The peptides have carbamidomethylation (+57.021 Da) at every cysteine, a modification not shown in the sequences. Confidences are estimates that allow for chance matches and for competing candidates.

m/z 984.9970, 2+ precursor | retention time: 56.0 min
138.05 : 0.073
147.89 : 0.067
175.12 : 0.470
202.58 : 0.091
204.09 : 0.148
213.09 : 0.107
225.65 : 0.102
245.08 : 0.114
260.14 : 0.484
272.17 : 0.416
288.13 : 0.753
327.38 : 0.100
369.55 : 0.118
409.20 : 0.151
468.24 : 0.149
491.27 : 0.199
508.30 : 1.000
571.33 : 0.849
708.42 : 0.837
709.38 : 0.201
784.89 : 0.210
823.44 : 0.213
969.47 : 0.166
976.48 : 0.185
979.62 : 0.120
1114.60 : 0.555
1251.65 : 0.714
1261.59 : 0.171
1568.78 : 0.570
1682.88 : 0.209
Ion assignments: y1 = 175.12 | a2 = 260.14 | b2 = 288.13 | y4-NH3 = 491.27 | y4 = 508.30 | y6 = 708.42 | y13²⁺ = 784.89 | y7 = 823.44 | y8-NH3 = 969.47 | parent-NH3²⁺ = 976.48 | y9 = 1114.60 | y10 = 1251.65 | b10 = 1261.59 | y13 = 1568.78
Top candidate: TWISTEHKYDTVPHVR
Match confidence: 0.99
Modified residues: none | Chemical formula: C89H133N25O26 | Precursor error: -3.0 ppm | Matched intensity: 68% | Bonds covered: 8 of 15 | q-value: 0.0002 | Neutral mass: 1967.979 Da

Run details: The sample derives from Mytilus edulis. Conditions of this sample: material: digestive gland mitochondria; extract: phosphoprotein enrichment; treatment: hypoxia-reoxygenation (10 min anoxia, 15 min reoxygenation). Proteins were proteolysed with trypsin. Analysis was carried out on Q Exactive.